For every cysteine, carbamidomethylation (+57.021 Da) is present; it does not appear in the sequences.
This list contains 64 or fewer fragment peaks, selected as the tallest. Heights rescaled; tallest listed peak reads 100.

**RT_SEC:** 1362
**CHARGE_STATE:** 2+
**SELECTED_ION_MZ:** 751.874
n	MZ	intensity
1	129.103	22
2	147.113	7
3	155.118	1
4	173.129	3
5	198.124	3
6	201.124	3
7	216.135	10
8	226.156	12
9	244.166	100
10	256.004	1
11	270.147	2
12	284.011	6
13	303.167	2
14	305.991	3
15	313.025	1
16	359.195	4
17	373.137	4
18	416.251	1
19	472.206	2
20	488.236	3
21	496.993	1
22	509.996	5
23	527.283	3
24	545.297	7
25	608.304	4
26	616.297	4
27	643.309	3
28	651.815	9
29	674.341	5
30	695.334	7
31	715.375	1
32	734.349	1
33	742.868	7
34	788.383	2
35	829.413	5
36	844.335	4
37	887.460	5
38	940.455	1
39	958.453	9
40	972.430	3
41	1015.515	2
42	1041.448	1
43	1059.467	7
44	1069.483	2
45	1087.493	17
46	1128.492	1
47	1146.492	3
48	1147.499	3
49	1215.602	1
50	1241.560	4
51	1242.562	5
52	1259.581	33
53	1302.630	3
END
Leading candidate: LSSKEENVQEDPK (99%)
Modifications: none; Matched intensity: 88%; Protein's organism: Homo sapiens
Peaks accounted for: 147.11 (y1), 244.17 (y2), 359.20 (y3), 488.24 (y4), 616.30 (y5), 715.38 (y6), 829.41 (y7), 958.45 (y8), 1087.49 (y9), 1215.60 (y10), 608.30 (y10++), 1302.63 (y11), 651.82 (y11++), 695.33 (y12++), 201.12 (b2), 416.25 (b4), 545.30 (b5), 674.34 (b6), 788.38 (b7), 887.46 (b8), 1015.52 (b9), 1259.58 (b11), 129.10 (y1-H2O), 226.16 (y2-H2O), 940.46 (y8-H2O), 1069.48 (y9-H2O), 643.31 (y11-NH3++), 270.15 (b3-H2O), 527.28 (b5-H2O), 1241.56 (b11-H2O), 1242.56 (b11-NH3), 173.13 (a2), 742.87 (parent-H2O++), 198.12 (int SK-H2O), 216.14 (int SK), 303.17 (int SSK), 373.14 (int EEN), 472.21 (int EENV)

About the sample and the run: The sample is from Homo sapiens. Fragmentation | HCD.